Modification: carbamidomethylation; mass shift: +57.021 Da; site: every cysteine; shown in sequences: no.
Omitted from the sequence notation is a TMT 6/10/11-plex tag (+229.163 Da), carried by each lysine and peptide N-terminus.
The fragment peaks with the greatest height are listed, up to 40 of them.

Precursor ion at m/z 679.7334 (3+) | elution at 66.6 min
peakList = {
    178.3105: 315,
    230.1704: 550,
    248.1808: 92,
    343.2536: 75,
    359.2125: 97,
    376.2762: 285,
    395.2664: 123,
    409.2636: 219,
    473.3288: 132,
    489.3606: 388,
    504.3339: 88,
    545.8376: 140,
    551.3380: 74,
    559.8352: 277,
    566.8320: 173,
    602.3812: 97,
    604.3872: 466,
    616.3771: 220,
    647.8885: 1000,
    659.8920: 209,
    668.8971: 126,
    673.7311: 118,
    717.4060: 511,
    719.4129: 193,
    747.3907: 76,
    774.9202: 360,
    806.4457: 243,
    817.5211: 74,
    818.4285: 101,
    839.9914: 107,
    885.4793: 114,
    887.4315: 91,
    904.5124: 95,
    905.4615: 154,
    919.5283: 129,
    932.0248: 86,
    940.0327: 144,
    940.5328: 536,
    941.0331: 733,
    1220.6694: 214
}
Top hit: ETKPGFLSN[+0.9840]DLK
Reliability: 0.99
Could also be: n/a
Modifications: deamidation on N9; Chemical formula: C84[13C]12H156N17[15N]3O27; Mass error: +1.0 ppm; Share of listed intensity explained: 51%; Bonds covered: 8 of 11; Observed mass: 2036.178 Da
Annotated peaks:
  230.1704 cleaved tag
  359.2125 b1
  376.2762 y1
  409.2636 b3++
  489.3606 y2
  559.8352 b6++
  604.3872 y3
  616.3771 b7++
  659.8920 b8++
  673.7311 precursor-H2O+++
  717.4060 b9++
  719.4129 y4
  774.9202 b10++
  806.4457 y5
  817.5211 b3
  839.9914 y11++
  919.5283 y6
  1220.6694 y9

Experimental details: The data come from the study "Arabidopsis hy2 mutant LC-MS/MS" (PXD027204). The sample was taken from Arabidopsis thaliana. Sample details: strain: Col-4; material: seedlings; genotype: wild type; medium: half-strength Murashige and Skoog, 1% sucrose, agar; fraction: 5. Digestion protease: trypsin. Instrument and fragmentation method: Orbitrap Fusion Lumos, HCD.